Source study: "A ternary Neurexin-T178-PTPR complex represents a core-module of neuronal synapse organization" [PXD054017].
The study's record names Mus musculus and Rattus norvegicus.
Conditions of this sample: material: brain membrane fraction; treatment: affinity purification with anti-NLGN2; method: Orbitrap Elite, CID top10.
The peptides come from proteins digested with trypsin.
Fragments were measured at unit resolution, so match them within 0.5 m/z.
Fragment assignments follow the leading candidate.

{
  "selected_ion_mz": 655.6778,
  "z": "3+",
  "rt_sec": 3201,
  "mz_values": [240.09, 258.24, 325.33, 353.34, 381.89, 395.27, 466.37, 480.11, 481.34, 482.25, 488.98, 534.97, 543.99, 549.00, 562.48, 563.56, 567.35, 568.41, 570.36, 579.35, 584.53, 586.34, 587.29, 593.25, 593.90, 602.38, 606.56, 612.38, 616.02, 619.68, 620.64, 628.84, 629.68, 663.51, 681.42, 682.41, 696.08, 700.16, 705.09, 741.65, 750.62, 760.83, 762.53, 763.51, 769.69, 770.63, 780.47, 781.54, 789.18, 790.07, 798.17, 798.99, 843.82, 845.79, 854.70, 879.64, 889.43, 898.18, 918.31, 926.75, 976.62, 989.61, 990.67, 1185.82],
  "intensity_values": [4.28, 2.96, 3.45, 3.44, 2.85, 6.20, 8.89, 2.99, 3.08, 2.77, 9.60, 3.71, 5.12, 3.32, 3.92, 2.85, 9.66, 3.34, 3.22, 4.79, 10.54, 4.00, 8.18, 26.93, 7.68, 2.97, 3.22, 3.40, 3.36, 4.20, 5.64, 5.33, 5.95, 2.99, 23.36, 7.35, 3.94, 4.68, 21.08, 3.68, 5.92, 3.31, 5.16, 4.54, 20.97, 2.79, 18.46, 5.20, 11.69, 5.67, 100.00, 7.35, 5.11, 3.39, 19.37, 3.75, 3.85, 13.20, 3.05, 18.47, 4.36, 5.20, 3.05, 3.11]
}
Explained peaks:
- 395.27: y3 +YGR
- 466.37: y4 +A
- 567.35: y5 +T
- 681.42: y6 +N
- 780.47: y7 +V
- 879.64: y8 +V
- 976.62: y9 +P
- 488.98: y9 2+
- 562.48: y10 2+ +F
- 705.09: y12 2+ +ER
- 769.69: y13 2+ +E
- 798.17: y14 2+ +G
- 854.70: y15 2+ +L
- 898.18: y16 2+ +S
- 926.75: y17 2+ +G
- 258.24: b3 +LGS
- 989.61: b9
- 543.99: b10 2+ +P
- 1185.82: b11 +V
- 750.62: b14 2+ +VNT
- 762.53: y7-H2O
- 789.18: y14-H2O 2+
- 353.34: b4-H2O
- 584.53: b11-H2O 2+
- 593.25: b11 2+ or y16-H2O 3+
- 568.41: y5 iso1
- 682.41: y6 iso1
- 781.54: y7 iso1
- 990.67: b9 iso1
Peptide call: LGSLGEERFPVVNTAYGR [0.99]
Calculated mass: 1964.0116 Da
Share of listed intensity explained: 72%
Cleavages seen: 14 of 17
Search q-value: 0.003
Observed mass: 1964.012 Da
Cleavage: one end was not made by the enzyme
Order taken from the database: E7-R8, Y16-R18